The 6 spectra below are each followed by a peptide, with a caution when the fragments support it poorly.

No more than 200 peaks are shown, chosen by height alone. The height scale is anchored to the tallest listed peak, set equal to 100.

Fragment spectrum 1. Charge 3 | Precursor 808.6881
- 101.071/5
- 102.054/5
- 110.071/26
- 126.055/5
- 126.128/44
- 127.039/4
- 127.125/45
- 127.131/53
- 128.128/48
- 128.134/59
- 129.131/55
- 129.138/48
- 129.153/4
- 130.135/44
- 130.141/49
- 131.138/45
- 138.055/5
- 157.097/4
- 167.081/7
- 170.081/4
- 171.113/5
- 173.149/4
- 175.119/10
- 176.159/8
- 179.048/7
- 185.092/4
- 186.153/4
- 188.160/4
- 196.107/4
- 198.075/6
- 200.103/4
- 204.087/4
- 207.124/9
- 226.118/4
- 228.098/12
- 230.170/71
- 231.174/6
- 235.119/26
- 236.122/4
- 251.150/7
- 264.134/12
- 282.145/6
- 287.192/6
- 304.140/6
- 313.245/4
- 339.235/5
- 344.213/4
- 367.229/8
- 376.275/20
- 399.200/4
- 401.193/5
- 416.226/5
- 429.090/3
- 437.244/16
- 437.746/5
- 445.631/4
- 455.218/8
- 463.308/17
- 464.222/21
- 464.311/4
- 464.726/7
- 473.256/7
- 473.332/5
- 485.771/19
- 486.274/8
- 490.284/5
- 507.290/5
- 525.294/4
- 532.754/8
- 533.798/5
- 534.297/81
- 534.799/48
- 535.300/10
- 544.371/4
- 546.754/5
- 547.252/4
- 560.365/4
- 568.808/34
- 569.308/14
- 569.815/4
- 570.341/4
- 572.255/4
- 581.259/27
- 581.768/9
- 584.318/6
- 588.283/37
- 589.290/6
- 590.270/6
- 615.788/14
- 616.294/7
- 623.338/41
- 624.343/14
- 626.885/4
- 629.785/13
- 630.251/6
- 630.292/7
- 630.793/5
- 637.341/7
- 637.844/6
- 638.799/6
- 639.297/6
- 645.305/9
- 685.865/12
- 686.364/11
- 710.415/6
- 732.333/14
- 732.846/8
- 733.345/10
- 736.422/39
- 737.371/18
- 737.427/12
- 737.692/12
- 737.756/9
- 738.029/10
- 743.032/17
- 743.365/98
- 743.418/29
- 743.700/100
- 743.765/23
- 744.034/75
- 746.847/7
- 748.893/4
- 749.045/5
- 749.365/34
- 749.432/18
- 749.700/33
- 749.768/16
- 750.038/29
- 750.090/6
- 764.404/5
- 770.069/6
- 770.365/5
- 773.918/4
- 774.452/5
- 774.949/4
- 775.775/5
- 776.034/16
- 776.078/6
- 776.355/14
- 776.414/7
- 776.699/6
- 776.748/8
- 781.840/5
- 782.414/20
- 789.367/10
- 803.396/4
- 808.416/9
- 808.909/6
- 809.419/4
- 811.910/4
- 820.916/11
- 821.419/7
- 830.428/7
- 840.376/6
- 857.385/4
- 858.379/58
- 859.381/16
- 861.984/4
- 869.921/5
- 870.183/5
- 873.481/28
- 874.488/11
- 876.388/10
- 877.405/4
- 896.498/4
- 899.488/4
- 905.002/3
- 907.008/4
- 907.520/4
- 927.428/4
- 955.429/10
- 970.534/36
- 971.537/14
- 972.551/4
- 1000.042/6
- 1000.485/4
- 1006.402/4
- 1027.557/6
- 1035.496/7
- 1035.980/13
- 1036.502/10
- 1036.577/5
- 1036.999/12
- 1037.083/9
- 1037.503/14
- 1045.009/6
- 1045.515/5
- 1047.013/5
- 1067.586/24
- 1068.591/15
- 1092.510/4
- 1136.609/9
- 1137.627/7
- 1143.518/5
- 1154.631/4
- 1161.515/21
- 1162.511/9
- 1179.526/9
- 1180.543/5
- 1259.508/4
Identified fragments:
376.275 → y1+
463.308 → y2+
623.338 → y3+
736.422 → y4+
873.481 → y5+
437.244 → y5++
970.534 → y6+
485.771 → y6++
1067.586 → y7+
534.297 → y7++
287.192 → b1+
344.213 → b2+
473.256 → b3+
588.283 → b4+
645.305 → b5+
732.333 → b6+
525.294 → y7-H2O++
1136.609 → y8-H3PO4+
568.808 → y8-H3PO4++
637.341 → y9-H3PO4++
685.865 → y10-H3PO4++
858.379 → b8-H3PO4+
955.429 → b9-H3PO4+
546.754 → b10-H3PO4++
630.251 → b11-H3PO4++
776.034 → parent-H3PO4+++
207.124 → int PH-CO
235.119 → int PH
251.150 → int HL
102.054 → E immonium
110.071 → H immonium
230.170 → whole tag
126.128 → reporter ion
127.125 → reporter ion
127.131 → reporter ion
128.128 → reporter ion
128.134 → reporter ion
129.131 → reporter ion
129.138 → reporter ion
130.135 → reporter ion
130.141 → reporter ion
131.138 → reporter ion
231.174 → whole tag isotope
236.122 → int PH isotope
437.746 → y5++ isotope
464.311 → y2+ isotope
486.274 → y6++ isotope
534.799 → y7++ isotope
535.300 → y7++ 2nd isotope
547.252 → b10-H3PO4++ isotope
569.308 → y8-H3PO4++ isotope
569.815 → y8-H3PO4++ 2nd isotope
589.290 → b4+ isotope
624.343 → y3+ isotope
637.844 → y9-H3PO4++ isotope
686.364 → y10-H3PO4++ isotope
737.427 → y4+ isotope
859.381 → b8-H3PO4+ isotope
874.488 → y5+ isotope
971.537 → y6+ isotope
1068.591 → y7+ isotope
Candidate sequences:
- (+229.16)-GGEDGSGS(+79.97)PHS(+79.97)PPHLC(+57.02)SK(+229.16) 99%
Formula: C89[13C]8H154N26[15N]2O38P2S
Precursor mass error: +1.7 ppm
Bond coverage: 13 of 17
Residues the ladder does not order: G7-S11

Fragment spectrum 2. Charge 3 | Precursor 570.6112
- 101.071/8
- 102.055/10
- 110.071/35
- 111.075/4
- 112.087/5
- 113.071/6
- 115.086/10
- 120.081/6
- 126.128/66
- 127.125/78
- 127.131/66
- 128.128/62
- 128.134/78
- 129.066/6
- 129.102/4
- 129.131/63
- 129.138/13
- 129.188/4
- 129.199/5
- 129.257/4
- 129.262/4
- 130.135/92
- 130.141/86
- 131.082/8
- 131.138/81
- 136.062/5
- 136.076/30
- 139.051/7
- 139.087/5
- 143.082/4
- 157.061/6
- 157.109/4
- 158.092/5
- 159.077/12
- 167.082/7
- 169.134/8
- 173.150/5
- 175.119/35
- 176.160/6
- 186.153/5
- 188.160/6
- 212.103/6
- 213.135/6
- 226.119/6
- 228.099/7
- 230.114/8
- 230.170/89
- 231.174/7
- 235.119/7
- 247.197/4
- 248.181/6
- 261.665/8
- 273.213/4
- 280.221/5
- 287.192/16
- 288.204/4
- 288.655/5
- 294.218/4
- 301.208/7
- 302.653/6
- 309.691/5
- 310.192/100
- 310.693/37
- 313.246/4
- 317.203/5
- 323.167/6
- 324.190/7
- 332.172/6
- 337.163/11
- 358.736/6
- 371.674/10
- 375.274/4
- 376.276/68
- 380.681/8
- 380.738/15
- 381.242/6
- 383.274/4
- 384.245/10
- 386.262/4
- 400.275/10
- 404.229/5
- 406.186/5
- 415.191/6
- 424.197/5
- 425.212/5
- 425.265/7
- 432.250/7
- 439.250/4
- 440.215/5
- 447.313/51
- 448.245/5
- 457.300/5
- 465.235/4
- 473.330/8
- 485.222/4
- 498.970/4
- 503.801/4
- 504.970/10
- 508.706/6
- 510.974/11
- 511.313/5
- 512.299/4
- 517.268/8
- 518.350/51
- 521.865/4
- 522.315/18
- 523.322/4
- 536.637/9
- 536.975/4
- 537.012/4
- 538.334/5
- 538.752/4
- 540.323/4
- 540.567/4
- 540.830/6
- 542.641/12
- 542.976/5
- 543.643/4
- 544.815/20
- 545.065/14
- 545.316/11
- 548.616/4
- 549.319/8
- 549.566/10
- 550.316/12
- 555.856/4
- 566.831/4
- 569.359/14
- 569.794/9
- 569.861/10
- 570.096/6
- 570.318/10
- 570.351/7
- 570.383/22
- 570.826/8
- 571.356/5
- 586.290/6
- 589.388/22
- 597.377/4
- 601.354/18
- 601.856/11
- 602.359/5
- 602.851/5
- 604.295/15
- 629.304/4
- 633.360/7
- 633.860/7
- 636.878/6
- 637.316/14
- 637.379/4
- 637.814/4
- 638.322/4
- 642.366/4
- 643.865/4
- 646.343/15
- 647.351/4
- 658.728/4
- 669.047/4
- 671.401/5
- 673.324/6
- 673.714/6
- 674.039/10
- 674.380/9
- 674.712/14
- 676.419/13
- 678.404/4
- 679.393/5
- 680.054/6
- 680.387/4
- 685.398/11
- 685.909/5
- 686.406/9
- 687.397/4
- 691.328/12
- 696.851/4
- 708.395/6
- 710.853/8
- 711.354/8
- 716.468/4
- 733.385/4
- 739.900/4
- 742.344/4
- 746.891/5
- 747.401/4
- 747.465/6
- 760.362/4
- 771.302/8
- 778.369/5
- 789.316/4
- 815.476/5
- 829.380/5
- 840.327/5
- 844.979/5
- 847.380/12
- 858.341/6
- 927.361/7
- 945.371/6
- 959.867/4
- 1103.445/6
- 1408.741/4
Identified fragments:
376.276 → y1+
447.313 → y2+
518.350 → y3+
589.388 → y4+
676.419 → y5+
317.203 → b1+
448.245 → b2+
517.268 → b3-H3PO4+
604.295 → b4-H3PO4+
691.328 → b5-H3PO4+
771.302 → b5-H2O+
778.369 → b6-H3PO4+
212.103 → int ASA-H2O
230.114 → int ASA
230.170 → whole tag
126.128 → reporter ion
127.125 → reporter ion
127.131 → reporter ion
128.128 → reporter ion
128.134 → reporter ion
129.131 → reporter ion
129.138 → reporter ion
130.135 → reporter ion
130.141 → reporter ion
131.138 → reporter ion
231.174 → whole tag isotope
Candidate sequences:
- (+229.16)-SMS(+79.97)SSSSASAAAK(+229.16) 80%
- (+229.16)-SMSS(+79.97)SSSASAAAK(+229.16) 15%
Same sequence; the site is what is uncertain.

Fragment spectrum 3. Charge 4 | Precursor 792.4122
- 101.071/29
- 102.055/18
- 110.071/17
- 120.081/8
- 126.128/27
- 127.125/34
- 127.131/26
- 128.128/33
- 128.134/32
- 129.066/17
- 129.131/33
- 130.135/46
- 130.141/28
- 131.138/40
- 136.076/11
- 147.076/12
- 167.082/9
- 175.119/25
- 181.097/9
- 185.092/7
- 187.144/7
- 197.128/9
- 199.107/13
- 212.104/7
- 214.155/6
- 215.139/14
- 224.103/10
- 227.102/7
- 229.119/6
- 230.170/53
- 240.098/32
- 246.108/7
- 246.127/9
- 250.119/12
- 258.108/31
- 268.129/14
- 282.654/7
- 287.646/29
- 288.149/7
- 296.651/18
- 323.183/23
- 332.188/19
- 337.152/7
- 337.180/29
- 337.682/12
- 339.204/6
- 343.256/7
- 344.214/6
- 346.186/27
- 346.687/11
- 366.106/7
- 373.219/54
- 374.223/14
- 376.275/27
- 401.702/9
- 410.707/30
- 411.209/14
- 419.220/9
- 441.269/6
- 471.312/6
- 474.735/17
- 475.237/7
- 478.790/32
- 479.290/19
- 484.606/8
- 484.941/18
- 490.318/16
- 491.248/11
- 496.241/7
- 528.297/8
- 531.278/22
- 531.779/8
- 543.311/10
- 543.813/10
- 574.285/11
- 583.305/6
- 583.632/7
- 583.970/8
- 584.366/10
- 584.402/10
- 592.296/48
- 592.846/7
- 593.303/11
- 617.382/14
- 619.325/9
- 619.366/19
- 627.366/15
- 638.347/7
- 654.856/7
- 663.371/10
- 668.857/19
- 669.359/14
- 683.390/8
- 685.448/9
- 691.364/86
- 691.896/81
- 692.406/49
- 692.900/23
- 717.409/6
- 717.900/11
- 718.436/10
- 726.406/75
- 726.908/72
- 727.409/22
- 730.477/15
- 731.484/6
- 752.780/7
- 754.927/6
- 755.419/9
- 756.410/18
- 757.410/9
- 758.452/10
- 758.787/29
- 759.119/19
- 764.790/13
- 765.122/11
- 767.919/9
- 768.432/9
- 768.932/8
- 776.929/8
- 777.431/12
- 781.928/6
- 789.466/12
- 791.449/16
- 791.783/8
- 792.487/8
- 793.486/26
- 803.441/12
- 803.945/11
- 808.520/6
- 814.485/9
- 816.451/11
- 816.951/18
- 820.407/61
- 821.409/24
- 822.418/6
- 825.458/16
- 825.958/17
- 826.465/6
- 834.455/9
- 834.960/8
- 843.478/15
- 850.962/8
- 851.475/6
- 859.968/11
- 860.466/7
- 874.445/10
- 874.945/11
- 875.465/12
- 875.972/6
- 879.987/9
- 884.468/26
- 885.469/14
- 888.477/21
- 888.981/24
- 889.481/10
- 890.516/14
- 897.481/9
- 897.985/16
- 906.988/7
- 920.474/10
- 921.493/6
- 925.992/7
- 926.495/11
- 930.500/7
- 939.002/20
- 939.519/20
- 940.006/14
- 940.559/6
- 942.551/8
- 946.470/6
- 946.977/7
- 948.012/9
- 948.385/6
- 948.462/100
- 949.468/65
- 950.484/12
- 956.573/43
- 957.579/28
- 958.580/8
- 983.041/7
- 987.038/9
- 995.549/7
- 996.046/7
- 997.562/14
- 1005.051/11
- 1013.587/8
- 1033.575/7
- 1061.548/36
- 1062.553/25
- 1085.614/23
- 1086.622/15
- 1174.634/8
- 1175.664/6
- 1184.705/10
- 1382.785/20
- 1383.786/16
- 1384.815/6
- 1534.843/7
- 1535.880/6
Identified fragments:
175.119 → y1+
373.219 → y3+
730.477 → y4+
956.573 → y6+
478.790 → y6++
1085.614 → y7+
543.311 → y7++
592.846 → y8++
1382.785 → y10+
691.896 → y10++
874.445 → y13++
583.305 → y13+++
946.470 → y15++
344.214 → b1+
491.248 → b2+
592.296 → b3+
691.364 → b4+
820.407 → b5+
948.462 → b6+
1061.548 → b7+
1174.634 → b8+
726.406 → y11-H3PO4++
776.929 → y12-H3PO4++
825.458 → y13-H3PO4++
897.481 → y15-H3PO4++
948.012 → y16-H3PO4++
528.297 → b3-CH4SO+
574.285 → b3-H2O+
627.366 → b4-CH4SO+
756.410 → b5-CH4SO+
884.468 → b6-CH4SO+
663.371 → a4+
920.474 → a6+
767.919 → parent-H3PO4++++
246.108 → int TGS
366.106 → int PTS(+79.97)
101.071 → Q immonium
102.055 → E immonium
230.170 → whole tag
126.128 → reporter ion
127.125 → reporter ion
127.131 → reporter ion
128.128 → reporter ion
128.134 → reporter ion
129.131 → reporter ion
130.135 → reporter ion
130.141 → reporter ion
131.138 → reporter ion
374.223 → y3+ isotope
479.290 → y6++ isotope
543.813 → y7++ isotope
593.303 → b3+ isotope
726.908 → y11-H3PO4++ isotope
727.409 → y11-H3PO4++ 2nd isotope
731.484 → y4+ isotope
757.410 → b5-CH4SO+ isotope
777.431 → y12-H3PO4++ isotope
821.409 → b5+ isotope
822.418 → b5+ 2nd isotope
825.958 → y13-H3PO4++ isotope
826.465 → y13-H3PO4++ 2nd isotope
874.945 → y13++ isotope
885.469 → b6-CH4SO+ isotope
897.985 → y15-H3PO4++ isotope
946.977 → y15++ isotope
949.468 → b6+ isotope
957.579 → y6+ isotope
958.580 → y6+ 2nd isotope
1062.553 → b7+ isotope
1086.622 → y7+ isotope
1383.786 → y10+ isotope
Candidate sequences:
- (+229.16)-NM(+15.99)TVEQLLTGSPTS(+79.97)PTVEPEK(+229.16)PTR 98%
Formula: C127[13C]8H227N32[15N]2O48PS
Precursor mass error: +5.1 ppm
Bond coverage: 17 of 23
Residues the ladder does not order: G10-S11, P12-S14, P15-T16, P19-E20, P22-T23

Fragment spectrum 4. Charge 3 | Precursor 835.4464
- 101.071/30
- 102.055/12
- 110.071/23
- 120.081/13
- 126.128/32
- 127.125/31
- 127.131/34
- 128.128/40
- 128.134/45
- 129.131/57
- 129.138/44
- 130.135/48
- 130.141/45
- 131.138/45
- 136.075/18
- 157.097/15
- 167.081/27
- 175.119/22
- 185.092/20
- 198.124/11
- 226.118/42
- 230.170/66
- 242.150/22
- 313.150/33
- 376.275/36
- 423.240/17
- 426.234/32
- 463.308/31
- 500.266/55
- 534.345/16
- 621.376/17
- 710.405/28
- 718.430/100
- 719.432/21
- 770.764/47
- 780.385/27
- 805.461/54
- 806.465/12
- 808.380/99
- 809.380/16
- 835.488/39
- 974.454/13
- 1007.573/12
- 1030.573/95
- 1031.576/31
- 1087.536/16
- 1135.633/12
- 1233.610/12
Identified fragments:
376.275 → y1+
463.308 → y2+
534.345 → y3+
621.376 → y4+
718.430 → y5+
805.461 → y6+
1030.573 → y8+
808.380 → b5+
1233.610 → b9+
500.266 → b3-H3PO4+
710.405 → b5-H3PO4+
974.454 → b7-H2O+
1007.573 → b8-H3PO4+
1087.536 → b8-H2O+
1135.633 → b9-H3PO4+
780.385 → a5+
157.097 → int PS-CO
167.081 → int PS-H2O
185.092 → int PS
198.124 → int QP-CO
226.118 → int QP
242.150 → int IQ
313.150 → int PQS
426.234 → int PSIQ
101.071 → Q immonium
230.170 → whole tag
126.128 → reporter ion
127.125 → reporter ion
127.131 → reporter ion
128.128 → reporter ion
128.134 → reporter ion
129.131 → reporter ion
129.138 → reporter ion
130.135 → reporter ion
130.141 → reporter ion
131.138 → reporter ion
719.432 → y5+ isotope
806.465 → y6+ isotope
809.380 → b5+ isotope
1031.576 → y8+ isotope
Candidate sequences:
- (+229.16)-SNS(+79.97)PLPSIQLQPQSPSASK(+229.16) 95%
Formula: C100[13C]8H181N26[15N]2O37P
Precursor mass error: +3.4 ppm
Bond coverage: 9 of 18
Residues the ladder does not order: S1-L5, P6-Q9, L10-Q11, P12-Q13

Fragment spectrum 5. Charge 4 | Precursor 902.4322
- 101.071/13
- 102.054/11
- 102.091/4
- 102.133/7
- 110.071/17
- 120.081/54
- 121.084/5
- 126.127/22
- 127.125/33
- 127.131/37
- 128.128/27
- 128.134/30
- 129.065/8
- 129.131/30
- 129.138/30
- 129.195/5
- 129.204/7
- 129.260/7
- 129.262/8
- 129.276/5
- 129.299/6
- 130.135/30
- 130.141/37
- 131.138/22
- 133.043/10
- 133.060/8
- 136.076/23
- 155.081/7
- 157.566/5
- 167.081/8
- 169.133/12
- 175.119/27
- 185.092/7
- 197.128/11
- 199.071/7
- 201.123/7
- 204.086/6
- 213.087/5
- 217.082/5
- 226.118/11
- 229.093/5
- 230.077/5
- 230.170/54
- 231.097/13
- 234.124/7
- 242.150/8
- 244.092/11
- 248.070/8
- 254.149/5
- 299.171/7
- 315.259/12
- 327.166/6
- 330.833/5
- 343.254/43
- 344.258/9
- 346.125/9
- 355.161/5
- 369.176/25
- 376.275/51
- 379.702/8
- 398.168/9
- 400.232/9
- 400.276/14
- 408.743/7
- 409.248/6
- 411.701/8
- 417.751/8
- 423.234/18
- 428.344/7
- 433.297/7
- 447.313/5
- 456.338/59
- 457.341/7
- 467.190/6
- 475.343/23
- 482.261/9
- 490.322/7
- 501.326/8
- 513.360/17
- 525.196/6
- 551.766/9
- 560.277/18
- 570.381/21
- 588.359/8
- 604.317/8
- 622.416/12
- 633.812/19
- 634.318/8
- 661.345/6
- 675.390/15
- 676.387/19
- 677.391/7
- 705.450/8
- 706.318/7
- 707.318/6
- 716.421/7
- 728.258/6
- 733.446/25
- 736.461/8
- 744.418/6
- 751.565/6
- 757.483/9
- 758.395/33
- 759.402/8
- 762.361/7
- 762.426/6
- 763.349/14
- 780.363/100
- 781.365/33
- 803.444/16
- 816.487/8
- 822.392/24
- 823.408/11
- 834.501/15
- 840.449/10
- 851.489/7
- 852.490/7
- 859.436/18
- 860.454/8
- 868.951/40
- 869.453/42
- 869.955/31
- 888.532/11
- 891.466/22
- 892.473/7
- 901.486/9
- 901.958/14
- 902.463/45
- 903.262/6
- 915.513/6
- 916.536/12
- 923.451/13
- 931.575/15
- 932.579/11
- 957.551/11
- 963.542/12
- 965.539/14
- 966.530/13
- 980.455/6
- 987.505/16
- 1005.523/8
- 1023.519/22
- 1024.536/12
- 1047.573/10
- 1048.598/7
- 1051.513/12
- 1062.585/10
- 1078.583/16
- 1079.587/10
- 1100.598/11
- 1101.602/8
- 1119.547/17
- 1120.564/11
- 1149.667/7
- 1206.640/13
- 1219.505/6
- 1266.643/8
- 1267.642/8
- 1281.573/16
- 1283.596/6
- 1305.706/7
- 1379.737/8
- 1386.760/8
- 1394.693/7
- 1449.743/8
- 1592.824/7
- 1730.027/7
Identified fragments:
175.119 → y1+
822.392 → y6+
411.701 → y6++
923.451 → y7+
1051.513 → y8+
1449.743 → y12+
823.408 → y14++
343.254 → b1+
501.326 → b3+
588.359 → b4+
675.390 → b5+
762.426 → b6+
891.466 → b7+
1005.523 → b8+
1119.547 → b9+
1266.643 → b10+
661.345 → y5-CH4SO+
758.395 → y6-CH4SO+
379.702 → y6-CH4SO++
744.418 → b6-H2O+
987.505 → b8-H2O+
315.259 → a1+
101.071 → Q immonium
102.054 → E immonium
120.081 → F immonium
230.170 → whole tag
126.127 → reporter ion
127.125 → reporter ion
127.131 → reporter ion
128.128 → reporter ion
128.134 → reporter ion
129.131 → reporter ion
129.138 → reporter ion
130.135 → reporter ion
130.141 → reporter ion
131.138 → reporter ion
121.084 → F immonium isotope
344.258 → b1+ isotope
759.402 → y6-CH4SO+ isotope
892.473 → b7+ isotope
1267.642 → b10+ isotope
Candidate sequences:
- (+229.16)-IASSSSENNFLSGS(+79.97)PSSPVGDILQTPQFQM(+15.99)R 35%
- (+229.16)-IASSSSENNFLSGSPSS(+79.97)PVGDILQTPQFQM(+15.99)R 35%
- (+229.16)-IASSSSENNFLS(+79.97)GSPSSPVGDILQTPQFQM(+15.99)R 10%
- (+229.16)-IASSSSENNFLSGSPS(+79.97)SPVGDILQTPQFQM(+15.99)R 10%
Same sequence; the site is what is uncertain.

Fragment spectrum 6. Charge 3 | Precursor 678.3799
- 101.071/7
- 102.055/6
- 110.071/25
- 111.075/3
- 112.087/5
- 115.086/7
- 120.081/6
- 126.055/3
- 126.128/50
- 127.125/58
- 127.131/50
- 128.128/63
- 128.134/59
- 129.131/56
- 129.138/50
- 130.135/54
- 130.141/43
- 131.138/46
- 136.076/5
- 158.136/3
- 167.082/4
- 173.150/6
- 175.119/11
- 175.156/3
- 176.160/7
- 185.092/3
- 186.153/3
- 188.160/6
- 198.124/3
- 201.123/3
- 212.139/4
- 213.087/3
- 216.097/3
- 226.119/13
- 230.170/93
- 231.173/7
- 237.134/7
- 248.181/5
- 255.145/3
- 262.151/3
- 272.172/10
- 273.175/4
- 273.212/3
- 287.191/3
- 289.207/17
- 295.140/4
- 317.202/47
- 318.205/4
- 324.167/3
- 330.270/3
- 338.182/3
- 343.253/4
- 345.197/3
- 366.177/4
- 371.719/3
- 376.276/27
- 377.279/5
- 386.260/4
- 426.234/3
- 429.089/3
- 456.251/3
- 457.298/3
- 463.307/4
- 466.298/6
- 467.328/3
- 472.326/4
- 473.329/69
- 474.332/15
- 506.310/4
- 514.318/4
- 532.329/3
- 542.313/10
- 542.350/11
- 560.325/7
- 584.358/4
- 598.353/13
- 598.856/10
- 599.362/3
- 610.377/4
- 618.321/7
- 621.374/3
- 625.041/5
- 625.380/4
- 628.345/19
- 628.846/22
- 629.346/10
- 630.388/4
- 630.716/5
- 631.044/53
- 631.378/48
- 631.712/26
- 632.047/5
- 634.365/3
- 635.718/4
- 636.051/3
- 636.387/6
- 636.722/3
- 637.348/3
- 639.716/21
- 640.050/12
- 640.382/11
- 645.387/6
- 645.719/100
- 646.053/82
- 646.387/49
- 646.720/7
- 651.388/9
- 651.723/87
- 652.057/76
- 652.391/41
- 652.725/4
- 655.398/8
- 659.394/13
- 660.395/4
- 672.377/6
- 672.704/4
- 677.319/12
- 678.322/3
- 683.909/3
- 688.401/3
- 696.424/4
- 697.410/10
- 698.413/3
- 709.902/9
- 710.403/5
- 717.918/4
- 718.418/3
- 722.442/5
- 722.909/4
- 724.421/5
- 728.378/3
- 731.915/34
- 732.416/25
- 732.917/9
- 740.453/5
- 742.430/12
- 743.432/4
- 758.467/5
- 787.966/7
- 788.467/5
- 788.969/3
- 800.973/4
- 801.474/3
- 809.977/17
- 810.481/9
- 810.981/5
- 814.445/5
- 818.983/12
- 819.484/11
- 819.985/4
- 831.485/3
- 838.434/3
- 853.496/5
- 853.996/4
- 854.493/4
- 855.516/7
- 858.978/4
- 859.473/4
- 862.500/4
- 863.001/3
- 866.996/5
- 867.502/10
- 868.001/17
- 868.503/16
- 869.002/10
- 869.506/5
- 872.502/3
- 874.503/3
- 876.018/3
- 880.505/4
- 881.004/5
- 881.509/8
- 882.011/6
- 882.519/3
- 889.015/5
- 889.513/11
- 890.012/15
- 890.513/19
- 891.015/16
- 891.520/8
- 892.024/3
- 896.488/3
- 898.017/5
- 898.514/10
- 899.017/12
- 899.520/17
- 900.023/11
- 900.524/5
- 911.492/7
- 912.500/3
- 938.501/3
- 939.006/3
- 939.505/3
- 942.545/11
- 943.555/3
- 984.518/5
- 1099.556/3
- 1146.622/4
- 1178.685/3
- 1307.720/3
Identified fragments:
376.276 → y1+
473.329 → y2+
838.434 → y5+
317.202 → b1+
542.313 → b3+
655.398 → b4+
742.430 → b5+
855.516 → b6+
942.545 → b7+
598.353 → b9++
697.410 → b11++
542.350 → y3-H3PO4+
740.453 → y5-H3PO4+
637.348 → y9-H2O++
809.977 → y13-H3PO4++
724.421 → b5-H2O+
688.401 → b11-H2O++
731.915 → b12-H3PO4++
289.207 → a1+
386.260 → a2+
514.318 → a3+
645.719 → parent-H3PO4+++
672.377 → parent-H2O+++
672.704 → parent-NH3+++
426.234 → int PQLS
101.071 → Q immonium
112.087 → R-NH3 immonium
230.170 → whole tag
126.128 → reporter ion
127.125 → reporter ion
127.131 → reporter ion
128.128 → reporter ion
128.134 → reporter ion
129.131 → reporter ion
129.138 → reporter ion
130.135 → reporter ion
130.141 → reporter ion
131.138 → reporter ion
231.173 → whole tag isotope
318.205 → b1+ isotope
377.279 → y1+ isotope
474.332 → y2+ isotope
598.856 → b9++ isotope
599.362 → b9++ 2nd isotope
646.053 → parent-H3PO4+++ isotope
646.387 → parent-H3PO4+++ 2nd isotope
646.720 → parent-H3PO4+++ 3rd isotope
732.416 → b12-H3PO4++ isotope
732.917 → b12-H3PO4++ 2nd isotope
743.432 → b5+ isotope
810.481 → y13-H3PO4++ isotope
810.981 → y13-H3PO4++ 2nd isotope
943.555 → b7+ isotope
Candidate sequences:
- (+229.16)-SPQLSLSPRPTS(+79.97)PK(+229.16) 90%
- (+229.16)-SPQLSLSPRPT(+79.97)SPK(+229.16) 5%
Same sequence; the site is what is uncertain.
Formula: C81[13C]8H152N21[15N]2O28P
Precursor mass error: +2.7 ppm
Bond coverage: 10 of 13
Residues the ladder does not order: P2-Q3, P8-R9, P10-T11

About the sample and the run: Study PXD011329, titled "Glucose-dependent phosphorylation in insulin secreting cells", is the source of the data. Derived from Rattus norvegicus. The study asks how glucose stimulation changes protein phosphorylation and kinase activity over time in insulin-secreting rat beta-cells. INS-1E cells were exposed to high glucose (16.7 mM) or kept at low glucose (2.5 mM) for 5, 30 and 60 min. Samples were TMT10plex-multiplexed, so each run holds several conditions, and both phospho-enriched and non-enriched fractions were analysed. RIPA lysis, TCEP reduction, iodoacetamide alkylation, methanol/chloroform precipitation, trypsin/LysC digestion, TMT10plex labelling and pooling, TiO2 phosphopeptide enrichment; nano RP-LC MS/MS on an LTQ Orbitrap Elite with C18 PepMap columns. Proteolysis was carried out with trypsin. The instrument used was LTQ Orbitrap Elite.